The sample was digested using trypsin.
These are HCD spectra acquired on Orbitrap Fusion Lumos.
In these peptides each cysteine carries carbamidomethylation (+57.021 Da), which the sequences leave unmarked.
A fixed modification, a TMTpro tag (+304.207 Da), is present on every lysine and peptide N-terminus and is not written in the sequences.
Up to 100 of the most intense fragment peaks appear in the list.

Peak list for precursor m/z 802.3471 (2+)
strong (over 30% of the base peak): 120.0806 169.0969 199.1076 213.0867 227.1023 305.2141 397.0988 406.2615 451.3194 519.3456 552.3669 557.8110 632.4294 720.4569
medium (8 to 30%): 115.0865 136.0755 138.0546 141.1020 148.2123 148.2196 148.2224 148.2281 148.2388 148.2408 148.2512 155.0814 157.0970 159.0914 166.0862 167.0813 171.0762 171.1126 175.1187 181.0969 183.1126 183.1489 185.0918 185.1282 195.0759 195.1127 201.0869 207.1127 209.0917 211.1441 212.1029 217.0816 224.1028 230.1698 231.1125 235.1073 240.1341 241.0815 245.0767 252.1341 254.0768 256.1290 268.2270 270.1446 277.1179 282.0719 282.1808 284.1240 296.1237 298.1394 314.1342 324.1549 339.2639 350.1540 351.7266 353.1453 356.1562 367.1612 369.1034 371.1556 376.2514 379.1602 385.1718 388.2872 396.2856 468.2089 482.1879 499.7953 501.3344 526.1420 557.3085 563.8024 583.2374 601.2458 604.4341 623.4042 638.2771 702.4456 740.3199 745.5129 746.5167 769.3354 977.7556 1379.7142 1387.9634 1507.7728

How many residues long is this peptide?
10 residues in total.

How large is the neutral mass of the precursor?
The calculation (m/z − 1.00728) × 2 returns 1602.680 Da.

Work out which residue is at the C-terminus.
Phenylalanine, written F.

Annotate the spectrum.
y1 166.0862 | b1 406.2615 | b2 519.3456 | b3 632.4294 | b4 745.5129 | y2-18 277.1179 | b2-18 501.3344 | a3 604.4341 | F immonium 120.0806 | whole tag 305.2141

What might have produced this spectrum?
TLLLS[Phospho]S[Phospho]DDEF (99%)

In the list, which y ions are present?
y1.